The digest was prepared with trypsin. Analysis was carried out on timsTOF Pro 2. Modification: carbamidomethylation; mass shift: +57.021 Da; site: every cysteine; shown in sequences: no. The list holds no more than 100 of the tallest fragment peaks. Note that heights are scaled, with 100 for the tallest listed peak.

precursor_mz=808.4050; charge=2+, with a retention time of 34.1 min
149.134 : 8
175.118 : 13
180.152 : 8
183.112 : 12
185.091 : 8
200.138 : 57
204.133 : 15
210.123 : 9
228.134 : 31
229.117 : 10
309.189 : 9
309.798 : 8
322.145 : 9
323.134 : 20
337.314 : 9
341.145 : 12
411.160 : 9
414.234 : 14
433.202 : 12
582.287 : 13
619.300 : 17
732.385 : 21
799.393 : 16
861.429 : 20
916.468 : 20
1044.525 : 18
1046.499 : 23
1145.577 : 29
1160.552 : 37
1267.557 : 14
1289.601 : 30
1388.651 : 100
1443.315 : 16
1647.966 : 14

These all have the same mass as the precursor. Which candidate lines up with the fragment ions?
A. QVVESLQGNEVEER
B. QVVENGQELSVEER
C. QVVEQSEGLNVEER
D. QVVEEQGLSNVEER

B

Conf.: 0.90
Peak labels: y1 at 175.118; a2 at 200.138; b2-H2O at 210.123; b2 at 228.134; internal VE at 229.117; b3-H2O at 309.189; y3 at 433.202; y5 at 619.300; y6 at 732.385; p-H2O 2+ at 799.393; y7 at 861.429; y9 at 1046.499; y10 at 1160.552; y11 at 1289.601; y12 at 1388.651